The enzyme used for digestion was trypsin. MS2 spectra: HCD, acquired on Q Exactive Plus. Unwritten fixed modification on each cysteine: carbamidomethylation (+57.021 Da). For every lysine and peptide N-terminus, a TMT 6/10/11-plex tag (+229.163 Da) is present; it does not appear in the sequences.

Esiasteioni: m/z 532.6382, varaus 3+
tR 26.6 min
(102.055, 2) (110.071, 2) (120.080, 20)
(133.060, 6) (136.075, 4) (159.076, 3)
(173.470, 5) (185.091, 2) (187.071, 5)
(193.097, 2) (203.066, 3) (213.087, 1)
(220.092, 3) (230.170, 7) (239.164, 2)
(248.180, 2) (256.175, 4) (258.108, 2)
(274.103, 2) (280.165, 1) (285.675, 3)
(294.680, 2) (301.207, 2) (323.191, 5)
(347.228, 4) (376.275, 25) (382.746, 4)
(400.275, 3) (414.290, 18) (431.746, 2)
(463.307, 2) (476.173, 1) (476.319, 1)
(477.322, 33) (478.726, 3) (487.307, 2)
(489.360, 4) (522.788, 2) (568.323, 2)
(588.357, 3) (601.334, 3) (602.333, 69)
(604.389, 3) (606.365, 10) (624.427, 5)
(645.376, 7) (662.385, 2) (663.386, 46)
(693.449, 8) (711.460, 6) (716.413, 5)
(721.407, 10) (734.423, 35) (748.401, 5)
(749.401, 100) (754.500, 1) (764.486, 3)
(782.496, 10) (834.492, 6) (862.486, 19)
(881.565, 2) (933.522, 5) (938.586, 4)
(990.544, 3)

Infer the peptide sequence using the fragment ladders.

The precursor has m/z 532.6382 and charge 3+, which gives a neutral mass of 1594.893 Da.

Starting from water plus a proton (19.018), the y series reads from the C-terminus:
y1 376.275: +357.257 = K(+229.16)
y2 477.322: +101.047 = T
y3 606.365: +129.043 = E
y4 663.386: +57.021 = G
y5 734.423: +71.037 = A
Beyond the last y ion, up to the whole peptide (MH+): 861.48 = residues not identified by this step

b series, reading in from the N-terminus, initial value a proton (1.007):
b2 400.275: +399.268 = a gap (could be A + V, or G + L/I, after taking off the terminal +229.16, in either order)
b3 487.307: +87.032 = S
b4 602.333: +115.026 = D
b5 749.401: +147.068 = F
b6 862.486: +113.085 = L/I
b7 933.522: +71.036 = A
b8 990.544: +57.022 = G
The last b ion falls 587.35 short of MH+ minus water, which corresponds to residues not identified by this step

Reading, N- to C-terminus: [399.268]SDFLAGETK (unresolved stretches are given as masses). Read L as L or I.

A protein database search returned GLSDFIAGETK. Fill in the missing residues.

[+229.1629]-GL weighs 399.268, for the gap of 399.268.
Whole peptide: calculated 1594.897 Da, measured 1594.893.

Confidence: near certain, 99%
Ions assigned: y1 (376.275); y2 (477.322); y2^2 (239.164); y3 (606.365); y4 (663.386); y5 (734.423); b2 (400.275); b3 (487.307); b4 (602.333); b5 (749.401); b6 (862.486); b7 (933.522); b8 (990.544); y3-H2O (588.357); y3-H2O^2 (294.680); y4-H2O (645.376); y4-H2O^2 (323.191); y5-H2O (716.413); a5 (721.407); a6 (834.492); int GE-CO (159.076); int GE (187.071); int SD (203.066); int AGE (258.108); immonium E (102.055); immonium F (120.080); intact tag (230.170)